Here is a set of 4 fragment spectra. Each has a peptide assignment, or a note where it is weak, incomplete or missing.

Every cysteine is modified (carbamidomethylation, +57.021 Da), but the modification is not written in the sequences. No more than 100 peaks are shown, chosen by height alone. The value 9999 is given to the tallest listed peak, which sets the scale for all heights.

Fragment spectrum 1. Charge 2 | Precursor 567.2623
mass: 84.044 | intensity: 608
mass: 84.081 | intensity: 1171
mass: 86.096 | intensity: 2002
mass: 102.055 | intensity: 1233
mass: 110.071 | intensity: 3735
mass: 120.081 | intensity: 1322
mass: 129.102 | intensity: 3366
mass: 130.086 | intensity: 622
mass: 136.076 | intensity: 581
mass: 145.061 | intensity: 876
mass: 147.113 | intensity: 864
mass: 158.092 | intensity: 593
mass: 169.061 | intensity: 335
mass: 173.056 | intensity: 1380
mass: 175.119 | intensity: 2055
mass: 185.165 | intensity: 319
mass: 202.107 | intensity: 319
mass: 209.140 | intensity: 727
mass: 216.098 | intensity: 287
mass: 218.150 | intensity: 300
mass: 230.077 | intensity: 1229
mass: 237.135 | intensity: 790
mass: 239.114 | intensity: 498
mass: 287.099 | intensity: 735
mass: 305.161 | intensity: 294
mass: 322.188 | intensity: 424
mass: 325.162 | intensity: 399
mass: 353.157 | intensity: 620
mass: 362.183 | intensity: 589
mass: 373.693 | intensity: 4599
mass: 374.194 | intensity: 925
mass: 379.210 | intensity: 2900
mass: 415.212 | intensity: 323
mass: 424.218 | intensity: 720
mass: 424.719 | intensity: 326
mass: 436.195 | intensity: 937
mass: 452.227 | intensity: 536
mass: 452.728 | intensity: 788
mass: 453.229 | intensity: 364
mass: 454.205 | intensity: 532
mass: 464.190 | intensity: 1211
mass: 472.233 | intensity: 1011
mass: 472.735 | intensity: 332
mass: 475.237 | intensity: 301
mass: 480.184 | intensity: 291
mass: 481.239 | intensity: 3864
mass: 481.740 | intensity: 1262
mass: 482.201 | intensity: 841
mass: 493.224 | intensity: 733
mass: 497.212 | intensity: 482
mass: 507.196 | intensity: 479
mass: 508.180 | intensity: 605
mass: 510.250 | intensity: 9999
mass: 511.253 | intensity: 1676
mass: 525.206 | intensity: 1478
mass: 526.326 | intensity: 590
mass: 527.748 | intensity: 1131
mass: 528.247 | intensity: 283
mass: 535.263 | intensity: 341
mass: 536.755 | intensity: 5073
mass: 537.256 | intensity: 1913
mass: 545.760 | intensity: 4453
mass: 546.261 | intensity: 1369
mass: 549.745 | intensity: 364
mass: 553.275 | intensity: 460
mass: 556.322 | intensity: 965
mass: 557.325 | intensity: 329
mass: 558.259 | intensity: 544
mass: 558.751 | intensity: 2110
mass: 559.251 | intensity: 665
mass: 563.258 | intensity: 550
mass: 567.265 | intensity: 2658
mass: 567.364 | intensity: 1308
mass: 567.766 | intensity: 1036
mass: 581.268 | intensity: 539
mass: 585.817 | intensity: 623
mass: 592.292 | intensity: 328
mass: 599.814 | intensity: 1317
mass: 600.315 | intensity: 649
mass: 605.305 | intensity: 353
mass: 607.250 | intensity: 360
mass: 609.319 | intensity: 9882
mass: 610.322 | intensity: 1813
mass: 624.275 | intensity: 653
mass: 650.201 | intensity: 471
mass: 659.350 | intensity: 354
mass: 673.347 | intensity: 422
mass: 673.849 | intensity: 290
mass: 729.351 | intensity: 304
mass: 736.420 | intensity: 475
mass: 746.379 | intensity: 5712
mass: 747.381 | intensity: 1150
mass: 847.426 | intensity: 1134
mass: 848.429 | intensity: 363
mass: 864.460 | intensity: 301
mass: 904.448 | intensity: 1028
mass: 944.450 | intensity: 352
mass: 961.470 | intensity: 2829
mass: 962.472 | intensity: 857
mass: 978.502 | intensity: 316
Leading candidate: (+42.01)-EGGTHVMGFR picked at isotope +1 (high, 90%)
Modifications: acetylation on the N-terminus
Formula: C48H73N15O15S
Intensity explained: 56%
Bond coverage: 9 of 9
Precursor neutral mass: 1132.510 Da (M+1 peak)
Fragment ions:
175.119 → y1
322.188 → y2
379.210 → y3
510.250 → y4
609.319 → y5
305.161 → y5^2
746.379 → y6
373.693 → y6^2
847.426 → y7
424.218 → y7^2
904.448 → y8
452.728 → y8^2
961.470 → y9
481.239 → y9^2
158.092 → y1-17
362.183 → y3-17
493.224 → y4-17
592.292 → y5-17
729.351 → y6-17
415.212 → y7-18^2
944.450 → y9-17
472.233 → y9-18^2
209.140 → internal HV-28
216.098 → internal GGT
237.135 → internal HV
239.114 → internal TH
353.157 → internal GGTH
84.044 → imm(E-18)
102.055 → imm(E)
110.071 → imm(H)
120.081 → imm(F)
374.194 → y6^2+i
424.719 → y7^2+i
453.229 → y8^2+i
472.735 → y9-18^2+i
481.740 → y9^2+i
511.253 → y4+i
610.322 → y5+i
747.381 → y6+i
848.429 → y7+i
962.472 → y9+i

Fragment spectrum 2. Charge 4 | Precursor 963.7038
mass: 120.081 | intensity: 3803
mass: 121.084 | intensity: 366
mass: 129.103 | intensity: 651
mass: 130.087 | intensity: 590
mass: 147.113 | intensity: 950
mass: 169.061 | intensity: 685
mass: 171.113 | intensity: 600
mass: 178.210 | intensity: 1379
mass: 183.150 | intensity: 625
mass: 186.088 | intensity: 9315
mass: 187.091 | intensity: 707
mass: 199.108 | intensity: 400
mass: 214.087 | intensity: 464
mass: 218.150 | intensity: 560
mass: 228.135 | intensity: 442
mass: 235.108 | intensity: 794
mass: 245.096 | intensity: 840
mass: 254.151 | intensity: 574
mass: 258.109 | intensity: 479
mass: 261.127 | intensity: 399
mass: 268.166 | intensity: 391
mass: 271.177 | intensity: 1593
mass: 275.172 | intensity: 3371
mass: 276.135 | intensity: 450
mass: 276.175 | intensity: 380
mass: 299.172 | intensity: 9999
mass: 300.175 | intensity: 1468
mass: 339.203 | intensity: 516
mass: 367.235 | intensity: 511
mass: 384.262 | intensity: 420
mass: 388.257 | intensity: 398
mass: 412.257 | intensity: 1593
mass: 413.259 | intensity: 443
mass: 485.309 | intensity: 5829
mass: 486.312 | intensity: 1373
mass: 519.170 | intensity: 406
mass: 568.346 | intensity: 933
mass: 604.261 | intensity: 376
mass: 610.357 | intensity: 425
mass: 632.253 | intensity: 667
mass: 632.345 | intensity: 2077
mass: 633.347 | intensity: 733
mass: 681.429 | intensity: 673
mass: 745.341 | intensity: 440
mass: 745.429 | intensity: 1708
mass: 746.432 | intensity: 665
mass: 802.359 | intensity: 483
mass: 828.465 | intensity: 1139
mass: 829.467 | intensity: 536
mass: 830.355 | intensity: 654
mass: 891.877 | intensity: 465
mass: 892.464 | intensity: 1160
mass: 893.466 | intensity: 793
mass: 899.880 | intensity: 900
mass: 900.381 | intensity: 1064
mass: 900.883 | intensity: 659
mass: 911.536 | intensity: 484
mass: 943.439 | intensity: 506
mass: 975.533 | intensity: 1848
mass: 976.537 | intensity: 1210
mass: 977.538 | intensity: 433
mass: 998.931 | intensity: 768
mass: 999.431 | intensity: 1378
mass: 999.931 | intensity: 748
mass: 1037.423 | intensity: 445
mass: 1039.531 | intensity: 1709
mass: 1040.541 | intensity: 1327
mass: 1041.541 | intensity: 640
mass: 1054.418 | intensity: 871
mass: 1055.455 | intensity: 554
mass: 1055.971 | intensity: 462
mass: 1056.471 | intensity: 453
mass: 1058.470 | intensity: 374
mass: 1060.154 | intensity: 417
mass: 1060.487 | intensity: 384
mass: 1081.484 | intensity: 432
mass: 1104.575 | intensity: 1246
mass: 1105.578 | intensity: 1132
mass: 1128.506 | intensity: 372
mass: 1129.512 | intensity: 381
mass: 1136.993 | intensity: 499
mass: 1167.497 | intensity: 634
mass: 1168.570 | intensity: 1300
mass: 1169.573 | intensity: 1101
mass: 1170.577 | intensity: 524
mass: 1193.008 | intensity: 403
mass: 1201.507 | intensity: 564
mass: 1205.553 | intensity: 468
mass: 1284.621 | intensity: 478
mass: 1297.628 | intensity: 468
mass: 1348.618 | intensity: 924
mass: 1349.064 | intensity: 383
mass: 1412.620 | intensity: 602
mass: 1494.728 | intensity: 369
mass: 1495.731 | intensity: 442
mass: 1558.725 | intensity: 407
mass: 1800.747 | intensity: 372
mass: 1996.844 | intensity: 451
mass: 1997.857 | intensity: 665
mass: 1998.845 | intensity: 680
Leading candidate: none found
Precursor neutral mass: 3850.786 Da

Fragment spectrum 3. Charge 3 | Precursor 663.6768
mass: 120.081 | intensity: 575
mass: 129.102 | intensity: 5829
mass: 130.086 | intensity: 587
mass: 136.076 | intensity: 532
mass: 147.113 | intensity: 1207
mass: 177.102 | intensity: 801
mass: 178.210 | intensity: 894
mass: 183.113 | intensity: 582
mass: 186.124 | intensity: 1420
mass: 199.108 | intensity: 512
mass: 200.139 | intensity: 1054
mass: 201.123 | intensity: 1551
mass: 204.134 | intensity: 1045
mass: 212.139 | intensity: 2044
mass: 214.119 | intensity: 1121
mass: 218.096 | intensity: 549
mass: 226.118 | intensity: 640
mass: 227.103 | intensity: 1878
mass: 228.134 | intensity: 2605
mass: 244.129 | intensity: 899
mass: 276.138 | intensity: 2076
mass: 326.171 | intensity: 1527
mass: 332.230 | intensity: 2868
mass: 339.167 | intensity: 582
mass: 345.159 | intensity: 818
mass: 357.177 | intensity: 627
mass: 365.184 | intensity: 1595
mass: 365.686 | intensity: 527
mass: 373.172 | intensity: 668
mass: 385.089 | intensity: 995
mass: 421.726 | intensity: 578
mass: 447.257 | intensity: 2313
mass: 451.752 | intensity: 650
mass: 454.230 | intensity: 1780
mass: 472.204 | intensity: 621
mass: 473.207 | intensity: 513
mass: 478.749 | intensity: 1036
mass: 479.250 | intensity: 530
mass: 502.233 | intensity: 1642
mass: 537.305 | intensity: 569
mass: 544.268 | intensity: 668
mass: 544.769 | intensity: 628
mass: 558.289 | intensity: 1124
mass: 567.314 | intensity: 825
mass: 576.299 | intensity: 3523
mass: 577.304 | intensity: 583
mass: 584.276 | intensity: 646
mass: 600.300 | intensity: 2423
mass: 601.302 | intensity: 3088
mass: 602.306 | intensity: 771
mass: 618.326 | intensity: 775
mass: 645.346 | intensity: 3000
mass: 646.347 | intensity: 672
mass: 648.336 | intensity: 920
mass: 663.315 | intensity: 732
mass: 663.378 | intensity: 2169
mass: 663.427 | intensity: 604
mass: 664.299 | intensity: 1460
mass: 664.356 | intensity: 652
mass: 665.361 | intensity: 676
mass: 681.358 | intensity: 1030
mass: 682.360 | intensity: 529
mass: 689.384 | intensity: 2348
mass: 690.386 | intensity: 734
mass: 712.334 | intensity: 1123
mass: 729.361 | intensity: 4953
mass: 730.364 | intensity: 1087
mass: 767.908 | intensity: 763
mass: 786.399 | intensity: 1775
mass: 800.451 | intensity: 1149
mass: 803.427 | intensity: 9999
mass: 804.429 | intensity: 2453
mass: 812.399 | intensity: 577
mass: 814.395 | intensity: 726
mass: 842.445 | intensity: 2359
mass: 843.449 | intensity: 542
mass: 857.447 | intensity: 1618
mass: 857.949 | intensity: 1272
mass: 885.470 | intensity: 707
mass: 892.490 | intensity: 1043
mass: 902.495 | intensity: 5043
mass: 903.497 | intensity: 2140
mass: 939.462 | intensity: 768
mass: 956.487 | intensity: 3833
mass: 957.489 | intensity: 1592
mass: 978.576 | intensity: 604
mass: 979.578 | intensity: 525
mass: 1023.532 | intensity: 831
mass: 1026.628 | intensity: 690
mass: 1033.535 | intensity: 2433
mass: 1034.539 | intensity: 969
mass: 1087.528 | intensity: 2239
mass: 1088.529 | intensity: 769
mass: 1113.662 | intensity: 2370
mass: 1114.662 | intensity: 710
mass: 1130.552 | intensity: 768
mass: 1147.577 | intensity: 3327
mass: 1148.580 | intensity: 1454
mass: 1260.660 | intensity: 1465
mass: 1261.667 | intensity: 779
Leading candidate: KM(+15.99)PEVQLNMVNIEDKGK (very high, 99%)
Modifications: oxidation on M2
Formula: C84H145N23O28S2
Intensity explained: 80%
Bond coverage: 14 of 16
Precursor neutral mass: 1988.009 Da
Fragment ions:
147.113 → y1
204.134 → y2
332.230 → y3
447.257 → y4
576.299 → y5
689.384 → y6
803.427 → y7
902.495 → y8
451.752 → y8^2
1033.535 → y9
1147.577 → y10
1260.660 → y11
857.447 → y15^2
276.138 → b2
502.233 → b4
601.302 → b5
729.361 → b6
365.184 → b6^2
842.445 → b7
421.726 → b7^2
956.487 → b8
478.749 → b8^2
1087.528 → b9
544.268 → b9^2
129.102 → y1-18
130.086 → y1-17
186.124 → y2-18
558.289 → y5-18
786.399 → y7-17
885.470 → y8-17
1130.552 → y10-17
212.139 → b2-64
537.305 → b5-64
584.276 → b5-17
665.361 → b6-64
712.334 → b6-17
892.490 → b8-64
939.462 → b8-17
1023.532 → b9-64
199.108 → internal PE-28
200.139 → internal VQ-28
214.119 → internal VN
227.103 → internal PE
228.134 → internal VQ
244.129 → internal DK
326.171 → internal PEV
339.167 → internal EVQ-18
345.159 → internal NMV
357.177 → internal EVQ
373.172 → internal EDK
454.230 → internal PEVQ
472.204 → internal NIED
473.207 → internal M(+15.99)PEV
567.314 → internal PEVQL
681.358 → internal PEVQLN
365.686 → b6^2+i
479.250 → b8^2+i
544.769 → b9^2+i
577.304 → y5+i
602.306 → b5+i
682.360 → internal PEVQLN+i
690.386 → y6+i
730.364 → b6+i
804.429 → y7+i
843.449 → b7+i
857.949 → y15^2+i
903.497 → y8+i
957.489 → b8+i
1034.539 → y9+i
1088.529 → b9+i
1148.580 → y10+i
1261.667 → y11+i

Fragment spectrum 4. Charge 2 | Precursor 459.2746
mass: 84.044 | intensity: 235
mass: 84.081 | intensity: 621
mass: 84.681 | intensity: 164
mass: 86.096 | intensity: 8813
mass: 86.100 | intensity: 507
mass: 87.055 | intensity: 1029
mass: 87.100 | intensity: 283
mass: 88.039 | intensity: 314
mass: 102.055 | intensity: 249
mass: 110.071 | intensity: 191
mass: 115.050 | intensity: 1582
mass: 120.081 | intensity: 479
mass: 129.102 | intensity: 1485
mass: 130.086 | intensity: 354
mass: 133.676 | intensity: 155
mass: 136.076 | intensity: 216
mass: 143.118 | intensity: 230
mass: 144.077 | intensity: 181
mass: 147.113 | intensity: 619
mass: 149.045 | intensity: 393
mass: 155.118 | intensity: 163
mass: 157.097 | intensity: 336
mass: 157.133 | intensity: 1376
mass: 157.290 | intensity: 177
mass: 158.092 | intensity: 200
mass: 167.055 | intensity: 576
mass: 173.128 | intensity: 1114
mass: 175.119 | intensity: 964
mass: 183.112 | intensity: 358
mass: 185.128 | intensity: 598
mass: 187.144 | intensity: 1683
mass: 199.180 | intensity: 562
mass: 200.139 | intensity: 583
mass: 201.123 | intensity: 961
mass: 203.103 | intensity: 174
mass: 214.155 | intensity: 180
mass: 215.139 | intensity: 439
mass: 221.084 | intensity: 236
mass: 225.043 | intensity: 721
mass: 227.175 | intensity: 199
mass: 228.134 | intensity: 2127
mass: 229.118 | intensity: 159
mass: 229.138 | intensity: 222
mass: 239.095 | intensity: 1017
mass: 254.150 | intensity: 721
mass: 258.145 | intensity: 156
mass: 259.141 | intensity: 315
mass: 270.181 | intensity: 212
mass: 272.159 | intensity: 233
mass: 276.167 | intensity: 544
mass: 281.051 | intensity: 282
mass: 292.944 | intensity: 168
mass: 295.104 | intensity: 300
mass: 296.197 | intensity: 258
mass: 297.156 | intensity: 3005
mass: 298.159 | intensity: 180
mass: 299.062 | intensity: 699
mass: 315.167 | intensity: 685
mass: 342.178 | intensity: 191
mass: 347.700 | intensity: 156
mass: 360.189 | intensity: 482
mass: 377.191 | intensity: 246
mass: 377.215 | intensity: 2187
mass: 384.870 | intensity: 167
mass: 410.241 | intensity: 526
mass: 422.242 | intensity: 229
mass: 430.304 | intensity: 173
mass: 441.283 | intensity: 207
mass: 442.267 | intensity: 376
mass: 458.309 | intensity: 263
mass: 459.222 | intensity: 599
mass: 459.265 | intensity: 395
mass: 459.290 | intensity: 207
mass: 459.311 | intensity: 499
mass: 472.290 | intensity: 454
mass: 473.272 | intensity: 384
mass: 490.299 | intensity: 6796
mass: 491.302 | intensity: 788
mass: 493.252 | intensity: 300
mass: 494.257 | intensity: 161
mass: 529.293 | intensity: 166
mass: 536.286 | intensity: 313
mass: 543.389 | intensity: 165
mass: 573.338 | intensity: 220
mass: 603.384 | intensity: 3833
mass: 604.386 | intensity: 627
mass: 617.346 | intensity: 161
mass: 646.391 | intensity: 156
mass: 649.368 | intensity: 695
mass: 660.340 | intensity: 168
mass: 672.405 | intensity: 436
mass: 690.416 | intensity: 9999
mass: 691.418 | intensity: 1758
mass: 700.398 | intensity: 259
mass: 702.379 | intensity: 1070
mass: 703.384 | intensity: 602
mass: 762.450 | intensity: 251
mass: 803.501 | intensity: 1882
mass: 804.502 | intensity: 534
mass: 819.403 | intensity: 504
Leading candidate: (+42.01)-ALSILTTR picked at isotope +1 (high, 90%)
Modifications: acetylation on the N-terminus
Formula: C40H73N11O13
Intensity explained: 58%
Bond coverage: 7 of 7
Precursor neutral mass: 916.535 Da (M+1 peak)
Fragment ions:
175.119 → y1
276.167 → y2
377.215 → y3
490.299 → y4
603.384 → y5
690.416 → y6
803.501 → y7
158.092 → y1-17
259.141 → y2-17
360.189 → y3-17
472.290 → y4-18
473.272 → y4-17
672.405 → y6-18
173.128 → internal LS-28
183.112 → internal LS-18
187.144 → internal LT-28
199.180 → internal IL-28
201.123 → internal LS
203.103 → internal TT
215.139 → internal LT
227.175 → internal IL
86.096 → imm(L/I)
87.100 → imm(L/I)+i
491.302 → y4+i
604.386 → y5+i
691.418 → y6+i
804.502 → y7+i

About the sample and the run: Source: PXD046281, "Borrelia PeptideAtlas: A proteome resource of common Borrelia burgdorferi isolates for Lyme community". This one is from Borreliella burgdorferi.